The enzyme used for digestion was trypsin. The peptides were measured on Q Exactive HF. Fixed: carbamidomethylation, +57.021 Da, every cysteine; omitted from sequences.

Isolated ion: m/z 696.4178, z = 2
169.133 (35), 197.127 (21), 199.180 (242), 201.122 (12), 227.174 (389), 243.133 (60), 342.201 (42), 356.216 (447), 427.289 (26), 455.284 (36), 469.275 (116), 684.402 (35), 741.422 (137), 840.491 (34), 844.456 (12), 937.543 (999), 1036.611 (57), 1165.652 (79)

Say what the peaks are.
y6 = 684.402 | y7 = 741.422 | y8 = 840.491 | y9 = 937.543 | y9 2+ = 469.275 | y10 = 1036.611 | y11 = 1165.652 | b2 = 227.174 | b3 = 356.216 | b4 = 455.284 | a2 = 199.180 | a4 = 427.289 | VP-CO internal = 169.133 | VP internal = 197.127 | LE internal = 243.133 | LEV internal = 342.201

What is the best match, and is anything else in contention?
ILEVPVGPELIGR (very high, 99%)